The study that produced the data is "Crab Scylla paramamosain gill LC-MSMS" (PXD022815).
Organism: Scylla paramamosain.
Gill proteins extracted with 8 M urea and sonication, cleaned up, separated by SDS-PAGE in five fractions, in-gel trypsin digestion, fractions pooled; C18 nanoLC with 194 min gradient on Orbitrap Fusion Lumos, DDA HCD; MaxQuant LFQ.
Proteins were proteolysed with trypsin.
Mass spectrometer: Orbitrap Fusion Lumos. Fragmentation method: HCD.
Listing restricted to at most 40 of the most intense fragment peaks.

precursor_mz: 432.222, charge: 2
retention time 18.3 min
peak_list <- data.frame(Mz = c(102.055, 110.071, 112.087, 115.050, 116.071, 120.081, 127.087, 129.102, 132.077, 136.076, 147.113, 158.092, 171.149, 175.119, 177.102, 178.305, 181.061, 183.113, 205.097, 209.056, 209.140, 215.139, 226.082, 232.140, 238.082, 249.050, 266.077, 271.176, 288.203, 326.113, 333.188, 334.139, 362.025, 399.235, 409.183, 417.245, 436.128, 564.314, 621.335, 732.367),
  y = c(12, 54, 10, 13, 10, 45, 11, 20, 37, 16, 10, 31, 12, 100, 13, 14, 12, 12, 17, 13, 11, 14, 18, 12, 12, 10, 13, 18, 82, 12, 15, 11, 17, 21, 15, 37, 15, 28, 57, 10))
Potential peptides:
1) NQGFEIR, 0.99
Modifications: none; Formula: C37H58N12O12; Theoretical neutral mass: 862.4297 Da; Cleavages seen: 5 of 6; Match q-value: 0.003; Organism: Scylla paramamosain; Neutral mass: 862.429 Da; Peptide ends: one end was not made by the enzyme; Order not shown by the fragments: N1-Q2
Peak identities: imm(E) 102.055; imm(R-NH3) 112.087; imm(F) 120.081; y1-NH3 158.092; y1 175.119; internal GF-CO 177.102; internal GF 205.097; b2-NH3 226.082; y2-NH3 271.176; y2 288.203; internal GFE 334.139; y3-H2O 399.235; y3 417.245; y4 564.314; y5 621.335; y6-NH3 732.367